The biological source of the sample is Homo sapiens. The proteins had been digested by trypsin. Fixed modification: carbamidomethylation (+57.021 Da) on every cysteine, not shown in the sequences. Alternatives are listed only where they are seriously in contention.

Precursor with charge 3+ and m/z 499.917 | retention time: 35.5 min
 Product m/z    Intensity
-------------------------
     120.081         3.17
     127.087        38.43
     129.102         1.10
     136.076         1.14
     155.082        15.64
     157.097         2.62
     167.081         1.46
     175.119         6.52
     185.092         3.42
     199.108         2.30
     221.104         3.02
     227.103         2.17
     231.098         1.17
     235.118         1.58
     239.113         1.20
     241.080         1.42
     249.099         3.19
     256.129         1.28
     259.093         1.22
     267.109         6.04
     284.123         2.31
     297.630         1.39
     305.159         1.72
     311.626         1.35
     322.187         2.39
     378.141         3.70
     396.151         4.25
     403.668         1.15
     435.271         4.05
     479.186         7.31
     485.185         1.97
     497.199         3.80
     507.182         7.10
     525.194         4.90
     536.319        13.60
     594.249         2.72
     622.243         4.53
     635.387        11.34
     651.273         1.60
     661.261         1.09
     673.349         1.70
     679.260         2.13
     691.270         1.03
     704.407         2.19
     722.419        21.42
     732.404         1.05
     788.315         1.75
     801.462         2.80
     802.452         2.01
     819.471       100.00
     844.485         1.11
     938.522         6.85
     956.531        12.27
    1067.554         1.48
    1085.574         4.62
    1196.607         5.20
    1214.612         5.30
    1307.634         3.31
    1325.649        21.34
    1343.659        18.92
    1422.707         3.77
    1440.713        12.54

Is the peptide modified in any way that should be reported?
No, none to report.

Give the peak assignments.
120.081 -> imm. F; 127.087 -> a2; 155.082 -> b2; 157.097 -> int PS-CO; 167.081 -> int PS-H2O; 175.119 -> y1; 185.092 -> int PS; 199.108 -> int PE-CO; 227.103 -> int PE; 231.098 -> int EE-CO; 235.118 -> int HP; 239.113 -> int EH-CO; 241.080 -> int EE-H2O; 249.099 -> int EH-H2O; 256.129 -> a3; 259.093 -> int EE; 267.109 -> int EH; 284.123 -> b3; 305.159 -> y2-NH3; 322.187 -> y2; 378.141 -> int EEH-H2O; 396.151 -> int EEH; 435.271 -> y3; 485.185 -> int PEEE; 525.194 -> int EEEH; 536.319 -> y4; 622.243 -> int PEEEH; 635.387 -> y5; 661.261 -> b6-H2O; 704.407 -> y6-H2O; 722.419 -> y6; 801.462 -> y7-H2O; 802.452 -> y7-NH3; 819.471 -> y7; 938.522 -> y8-H2O; 956.531 -> y8; 1067.554 -> y9-H2O; 1085.574 -> y9; 1196.607 -> y10-H2O; 1214.612 -> y10; 1325.649 -> y11-H2O; 1343.659 -> y11; 1422.707 -> y12-H2O; 1440.713 -> y12

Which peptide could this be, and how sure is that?
GPEEEHPSVTLFR [99%]

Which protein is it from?
Aminoacylase-1 (ACY1, Q03154), residues 5 to 17.

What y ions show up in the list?
y1, y2, y3, y4, y5, y6, y7, y8, y9, y10, y11 and y12.

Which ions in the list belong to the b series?
b2 and b3.

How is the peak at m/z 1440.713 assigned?
It is y12 at m/z 1440.713: the last 12 residues (PEEEHPSVTLFR), charge 1+.